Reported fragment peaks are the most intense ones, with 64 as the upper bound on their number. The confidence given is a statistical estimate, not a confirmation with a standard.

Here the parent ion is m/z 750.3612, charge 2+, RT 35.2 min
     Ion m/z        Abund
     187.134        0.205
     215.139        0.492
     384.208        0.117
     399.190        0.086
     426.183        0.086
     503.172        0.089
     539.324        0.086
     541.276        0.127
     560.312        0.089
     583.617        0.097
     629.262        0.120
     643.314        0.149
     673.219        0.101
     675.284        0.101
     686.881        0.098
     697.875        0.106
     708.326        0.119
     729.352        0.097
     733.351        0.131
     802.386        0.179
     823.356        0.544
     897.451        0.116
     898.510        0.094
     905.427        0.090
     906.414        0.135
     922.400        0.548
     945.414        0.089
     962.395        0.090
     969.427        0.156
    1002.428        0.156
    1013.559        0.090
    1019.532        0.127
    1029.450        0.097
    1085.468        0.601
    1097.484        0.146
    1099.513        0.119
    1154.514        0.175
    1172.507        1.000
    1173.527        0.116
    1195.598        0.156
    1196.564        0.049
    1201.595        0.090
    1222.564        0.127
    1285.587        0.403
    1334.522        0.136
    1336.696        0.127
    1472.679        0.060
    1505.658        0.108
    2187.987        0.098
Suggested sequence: TIISYVDEQFER - firm, 99%
Mods: none
Molecular formula: C67H102N16O23
Theoretical neutral mass: 1498.7304 Da
Error: -15.0 ppm
Share of listed intensity explained: 51%
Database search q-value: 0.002
Protein match: Septin (Septin-2, A0A5N4E5M7)
Residues: 117-128
Measured neutral mass: 1498.708 Da
Order not fixed by the main ion series: T1-I2, E8-F10, E11-R12
What each peak is:
215.14: b2+
560.31: b5-H2O+
643.31: y10++
708.33: y5+
823.36: y6+
905.43: y7-NH3+
922.40: y7+
1085.47: y8+
1154.51: y9-H2O+
1172.51: y9+
1173.53: y9+ iso1
1196.56: b10+
1285.59: y10+

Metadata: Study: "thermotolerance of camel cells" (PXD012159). Sample from Camelus dromedarius. Sample conditions: material: cells. The digesting enzyme was trypsin. Tandem mass spectra were obtained on TripleTOF 5600.